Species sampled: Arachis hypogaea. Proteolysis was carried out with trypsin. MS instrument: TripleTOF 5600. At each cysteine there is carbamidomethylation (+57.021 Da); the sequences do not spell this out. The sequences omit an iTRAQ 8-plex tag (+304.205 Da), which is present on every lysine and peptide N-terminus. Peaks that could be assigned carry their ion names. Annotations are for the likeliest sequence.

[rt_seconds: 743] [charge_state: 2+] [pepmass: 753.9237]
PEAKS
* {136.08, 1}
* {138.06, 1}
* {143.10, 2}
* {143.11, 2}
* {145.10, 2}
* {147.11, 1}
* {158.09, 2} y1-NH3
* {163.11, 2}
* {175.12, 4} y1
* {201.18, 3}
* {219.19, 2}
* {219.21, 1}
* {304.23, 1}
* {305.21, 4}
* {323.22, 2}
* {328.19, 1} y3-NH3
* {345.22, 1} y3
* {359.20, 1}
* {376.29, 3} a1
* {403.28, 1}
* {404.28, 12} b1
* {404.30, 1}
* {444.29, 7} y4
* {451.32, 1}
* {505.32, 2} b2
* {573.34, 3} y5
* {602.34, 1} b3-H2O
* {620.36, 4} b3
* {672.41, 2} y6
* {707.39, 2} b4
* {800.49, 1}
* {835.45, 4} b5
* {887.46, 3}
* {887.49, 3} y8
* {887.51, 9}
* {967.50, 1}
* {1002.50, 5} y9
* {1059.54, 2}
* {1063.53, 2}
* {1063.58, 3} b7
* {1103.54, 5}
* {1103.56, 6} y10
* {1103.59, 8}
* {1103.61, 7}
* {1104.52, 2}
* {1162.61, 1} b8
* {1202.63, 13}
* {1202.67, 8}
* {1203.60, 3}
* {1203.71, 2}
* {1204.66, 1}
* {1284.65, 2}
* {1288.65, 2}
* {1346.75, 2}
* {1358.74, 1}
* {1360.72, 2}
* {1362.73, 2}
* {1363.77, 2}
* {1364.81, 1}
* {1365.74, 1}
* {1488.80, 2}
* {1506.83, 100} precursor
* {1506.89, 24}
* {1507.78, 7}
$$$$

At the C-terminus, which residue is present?
R, arginine.

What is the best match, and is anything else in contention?
VTDSQVEVAVR
Assignment confidence: near certain

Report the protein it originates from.
Protein TIC110 (Ahy_B07g087254, A0A444YBN6), residues 276 to 286 (not unique: other genes encoding it, 1).

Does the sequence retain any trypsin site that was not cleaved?
None present.

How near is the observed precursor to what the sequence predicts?
The deviation from the calculated m/z of 753.9251 is -1.8 ppm.

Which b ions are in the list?
b1, b2, b3, b4, b5, b7 and b8.